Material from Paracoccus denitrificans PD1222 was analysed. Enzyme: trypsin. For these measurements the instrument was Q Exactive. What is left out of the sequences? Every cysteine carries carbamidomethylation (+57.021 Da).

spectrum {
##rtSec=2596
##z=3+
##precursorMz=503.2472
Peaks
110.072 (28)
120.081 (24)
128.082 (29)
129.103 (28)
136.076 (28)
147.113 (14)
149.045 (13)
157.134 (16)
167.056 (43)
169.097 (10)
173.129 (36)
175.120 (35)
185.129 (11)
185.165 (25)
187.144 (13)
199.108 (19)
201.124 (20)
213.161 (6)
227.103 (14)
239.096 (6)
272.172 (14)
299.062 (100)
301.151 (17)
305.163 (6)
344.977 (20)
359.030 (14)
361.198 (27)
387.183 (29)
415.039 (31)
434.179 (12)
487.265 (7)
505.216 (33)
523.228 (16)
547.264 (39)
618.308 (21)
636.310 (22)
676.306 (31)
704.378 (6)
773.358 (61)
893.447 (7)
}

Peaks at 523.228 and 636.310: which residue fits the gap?
Taking the difference yields 113.082, in agreement with leucine or isoleucine (L/I), residue mass 113.084.

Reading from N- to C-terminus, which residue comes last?
Arginine, written R.

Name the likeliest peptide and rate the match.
{"EQGHALVPEGEWR": "firm"}

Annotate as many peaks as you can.
* 175.120 = y1
* 361.198 = y2
* 547.264 = y4
* 676.306 = y5
* 773.358 = y6
* 387.183 = y6^2
* 523.228 = b5
* 636.310 = b6
* 434.179 = b4-H2O
* 505.216 = b5-H2O
* 110.072 = H immonium

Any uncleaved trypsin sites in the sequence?
Count: 0.

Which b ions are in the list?
b5 and b6.

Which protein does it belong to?
Transcriptional regulator, IclR family (Pden_4604, A1BAX3), residues 180 to 192.

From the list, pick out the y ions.
y1, y2, y4, y5 and y6.